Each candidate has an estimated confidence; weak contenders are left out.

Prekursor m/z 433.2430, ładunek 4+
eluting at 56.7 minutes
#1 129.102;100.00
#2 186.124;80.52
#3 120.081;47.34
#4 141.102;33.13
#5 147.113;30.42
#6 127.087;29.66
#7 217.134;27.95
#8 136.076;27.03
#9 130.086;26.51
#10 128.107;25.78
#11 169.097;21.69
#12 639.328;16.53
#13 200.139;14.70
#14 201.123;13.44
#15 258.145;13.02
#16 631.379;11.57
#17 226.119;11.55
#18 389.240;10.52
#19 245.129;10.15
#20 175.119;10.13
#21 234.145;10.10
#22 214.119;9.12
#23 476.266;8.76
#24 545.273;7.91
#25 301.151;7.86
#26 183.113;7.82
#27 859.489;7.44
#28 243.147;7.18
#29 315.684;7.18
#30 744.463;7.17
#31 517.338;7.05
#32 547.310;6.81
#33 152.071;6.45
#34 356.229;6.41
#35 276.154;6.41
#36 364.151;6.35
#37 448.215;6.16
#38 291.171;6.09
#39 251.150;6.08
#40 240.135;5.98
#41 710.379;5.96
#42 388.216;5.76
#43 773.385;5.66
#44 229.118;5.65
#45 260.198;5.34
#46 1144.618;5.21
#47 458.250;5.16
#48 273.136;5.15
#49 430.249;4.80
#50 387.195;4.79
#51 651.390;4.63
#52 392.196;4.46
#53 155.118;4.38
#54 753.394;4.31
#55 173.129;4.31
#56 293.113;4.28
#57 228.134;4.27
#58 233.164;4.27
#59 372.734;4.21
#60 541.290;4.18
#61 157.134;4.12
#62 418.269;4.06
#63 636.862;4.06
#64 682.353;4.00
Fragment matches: 147.11 [y1]; 276.15 [y2]; 389.24 [y3]; 517.34 [y4]; 631.38 [y5]; 744.46 [y6]; 372.73 [y6 2+]; 859.49 [y7]; 430.25 [y7 2+]; 1144.62 [y10]; 636.86 [y11 2+]; 214.12 [b2]; 129.10 [y1-H2O]; 130.09 [y1-NH3]; 258.15 [y2-H2O]; 541.29 [b10-H2O 2+]; 186.12 [a2]; 301.15 [internal KGD]; 356.23 [internal LNK]; 545.27 [internal PFKGD]; 120.08 [Imm-F]
First choice: NVPFKGDIDLNKLEK - 99%
Mods: none
Molecular formula: C78H128N20O24
Theoretical neutral mass: 1728.9410 Da
Intensity explained: 49%
Taxon: Treponema denticola

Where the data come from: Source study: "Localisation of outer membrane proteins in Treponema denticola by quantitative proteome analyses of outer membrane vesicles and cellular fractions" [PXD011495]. The sample comes from Treponema denticola ATCC 35405. Experimental condition: strain: ATCC 35405. The protein sample was treated with trypsin for digestion. The mass spectrometer was Q Exactive.